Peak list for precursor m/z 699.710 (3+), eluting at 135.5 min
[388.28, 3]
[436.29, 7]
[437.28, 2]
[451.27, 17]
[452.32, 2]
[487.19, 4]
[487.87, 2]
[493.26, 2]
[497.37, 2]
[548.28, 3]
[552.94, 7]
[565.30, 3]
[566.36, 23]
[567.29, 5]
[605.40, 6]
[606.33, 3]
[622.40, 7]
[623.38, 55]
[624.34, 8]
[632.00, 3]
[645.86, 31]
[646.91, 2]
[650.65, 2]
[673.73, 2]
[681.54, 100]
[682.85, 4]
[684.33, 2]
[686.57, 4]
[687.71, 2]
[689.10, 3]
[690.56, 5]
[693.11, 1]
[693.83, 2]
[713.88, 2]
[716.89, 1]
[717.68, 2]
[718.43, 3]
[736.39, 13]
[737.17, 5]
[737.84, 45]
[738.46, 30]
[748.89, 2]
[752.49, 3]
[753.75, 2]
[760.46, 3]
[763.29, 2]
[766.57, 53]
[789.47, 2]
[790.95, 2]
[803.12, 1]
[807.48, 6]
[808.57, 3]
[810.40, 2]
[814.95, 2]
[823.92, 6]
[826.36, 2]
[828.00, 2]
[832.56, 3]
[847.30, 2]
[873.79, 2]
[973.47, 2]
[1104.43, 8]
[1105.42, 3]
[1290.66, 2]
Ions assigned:
436.29: b1
437.28: b1 13C
451.27: y1
452.32: y1 13C
493.26: b2
497.37: y6++
548.28: y2-H2O
552.94: b8++
566.36: y2
567.29: y2 13C
605.40: y3-H2O
623.38: y3
624.34: y3 13C
645.86: b9++
681.54: b10++
718.43: y4-H2O
736.39: y4
737.84: b11++
766.57: b12++
789.47: y5-H2O
807.48: y5
808.57: y5 13C
823.92: b13++
973.47: b7
1104.43: b8
1105.42: b8 13C
1290.66: b9
Candidate: [TMTpro]-MGPPSQAMWALGDK[TMTpro]
Estimated confidence: confident, 99%
Formula: C81[13C]14H151N19[15N]4O25S2; Theoretical neutral mass: 2096.1044 Da; Explained intensity: 77%; Cleavages seen: 9 of 13; Source protein: Acetyl-CoA carboxylase 1 (ACACA, Q13085); Measured neutral mass: 2096.108 Da; Specificity: one end was not made by the enzyme

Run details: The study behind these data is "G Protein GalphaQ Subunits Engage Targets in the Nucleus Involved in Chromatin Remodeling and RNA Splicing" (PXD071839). Species: Homo sapiens. Experimental condition: strain: HEK293A; material: cells; extract: streptavidin pulldown of biotinylated proteins; multiplexed conditions: Galphaq(Q209L)-TurboID, Galphaq(wild type)-TurboID, TurboID-CaaX control. Proteolytic enzyme: trypsin. The peptide ions were fragmented by CID; the mass spectrometer was Orbitrap Fusion. MS2 resolution: low (0.5 m/z tolerance).